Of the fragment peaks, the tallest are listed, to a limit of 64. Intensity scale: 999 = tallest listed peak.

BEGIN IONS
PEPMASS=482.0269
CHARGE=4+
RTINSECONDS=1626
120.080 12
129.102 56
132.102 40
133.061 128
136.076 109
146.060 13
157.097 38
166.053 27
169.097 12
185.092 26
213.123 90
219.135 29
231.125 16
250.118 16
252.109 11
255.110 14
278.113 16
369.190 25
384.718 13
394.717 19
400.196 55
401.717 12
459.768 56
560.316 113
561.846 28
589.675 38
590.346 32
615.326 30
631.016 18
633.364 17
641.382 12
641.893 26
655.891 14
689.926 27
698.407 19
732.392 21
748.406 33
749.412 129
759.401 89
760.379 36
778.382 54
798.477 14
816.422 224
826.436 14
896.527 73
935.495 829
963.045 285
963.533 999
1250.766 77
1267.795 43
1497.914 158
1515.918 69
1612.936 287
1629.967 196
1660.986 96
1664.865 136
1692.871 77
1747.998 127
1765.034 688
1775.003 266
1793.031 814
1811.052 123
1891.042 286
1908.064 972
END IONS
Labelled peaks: y1 133.061 | Imm-Y 136.076 | b2-NH3 255.110 | y2-H2O 278.113 | b3 400.196 | b9++ 561.846 | y10-NH3++ 641.382 | b11++ 689.926 | y11-NH3++ 698.407 | precursor++ 963.045 | b10 1250.766 | b12-H2O 1497.914 | b12 1515.918 | b13-NH3 1612.936 | b13 1629.967 | a14 1765.034 | b14-H2O 1775.003 | b14 1793.031
Putative IDs:
* DRQLNLRLLKKHNYN: 99%
Mods: none
Molecular formula: C84H141N29O23
Calculated monoisotopic mass: 1924.0755 Da
Error: +1.5 ppm
Backbone bonds with an ion: 7 of 14
Source protein: Next to BRCA1 gene 1 protein (NBR1, Q14596)
Measured neutral mass: 1924.078 Da
Order not shown by the fragments: D1-Q3, L4-L9

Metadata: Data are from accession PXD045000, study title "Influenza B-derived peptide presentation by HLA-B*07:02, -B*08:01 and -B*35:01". The sample was obtained from Homo sapiens. Recorded for this sample: strain: C1R.B*07:02; material: B-lymphoblastoid cells; genotype: transfected with HLA-B*07:02; treatment: uninfected; extract: HLA class I peptides immunopurified with W6/32 antibody; fraction: pool 6. No digest: the peptides were measured without adding a protease. Data acquired on Q Exactive.